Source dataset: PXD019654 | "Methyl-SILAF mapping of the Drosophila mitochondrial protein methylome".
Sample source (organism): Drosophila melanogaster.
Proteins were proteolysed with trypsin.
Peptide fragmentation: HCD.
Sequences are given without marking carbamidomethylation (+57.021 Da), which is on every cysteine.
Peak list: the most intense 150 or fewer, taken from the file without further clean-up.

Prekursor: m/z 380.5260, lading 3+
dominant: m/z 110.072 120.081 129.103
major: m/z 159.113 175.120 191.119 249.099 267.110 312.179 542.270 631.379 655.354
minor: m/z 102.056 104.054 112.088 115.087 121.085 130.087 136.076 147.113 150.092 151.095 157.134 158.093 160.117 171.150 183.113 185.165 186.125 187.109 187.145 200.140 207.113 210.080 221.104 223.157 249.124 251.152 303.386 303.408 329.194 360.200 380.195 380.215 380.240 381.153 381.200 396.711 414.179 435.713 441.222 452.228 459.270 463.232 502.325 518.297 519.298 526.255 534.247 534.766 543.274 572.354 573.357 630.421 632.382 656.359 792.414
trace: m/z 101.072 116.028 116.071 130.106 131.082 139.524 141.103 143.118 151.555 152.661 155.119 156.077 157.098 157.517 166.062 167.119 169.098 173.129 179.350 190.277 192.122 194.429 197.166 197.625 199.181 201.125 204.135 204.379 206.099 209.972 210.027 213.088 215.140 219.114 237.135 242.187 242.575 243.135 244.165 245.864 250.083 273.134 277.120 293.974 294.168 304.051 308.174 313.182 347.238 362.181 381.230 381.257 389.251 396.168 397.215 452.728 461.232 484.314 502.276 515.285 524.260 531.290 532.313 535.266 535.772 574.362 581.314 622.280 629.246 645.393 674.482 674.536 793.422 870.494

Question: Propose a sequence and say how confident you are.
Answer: {"AFEHLTEHR": 0.99}

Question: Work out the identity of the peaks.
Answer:
120.081	imm F
110.072	imm H
175.120	y_1
542.270	y_4
191.119	a_2
655.354	y_5
312.179	y_2
396.711	y_6^2+
380.195	int(EHL)
414.179	int(FEH)
792.414	y_6
656.359	y_5 isotope
441.222	y_3
102.056	imm E
452.228	y_7-H2O^2+
543.274	y_4 isotope
158.093	y_1-NH3
112.088	imm R-NH3
526.255	y_8-NH3^2+
121.085	imm F isotope
534.766	y_8^2+
219.114	b_2
524.260	y_4-H2O
313.182	y_2 isotope
793.422	y_6 isotope
535.772	y_8^2+ 2nd isotope
535.266	y_8^2+ isotope
452.728	y_7-H2O^2+ isotope
461.232	y_7^2+
396.168	int(FEH-H2O)
294.168	y_2-H2O
397.215	y_6^2+ isotope
192.122	a_2 isotope
362.181	int(EHL-H2O)

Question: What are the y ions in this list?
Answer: y1, y2, y3, y4, y5, y6, y7 and y8.

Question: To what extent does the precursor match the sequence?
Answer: Error in ppm: +3.7 (calculated m/z 380.5246).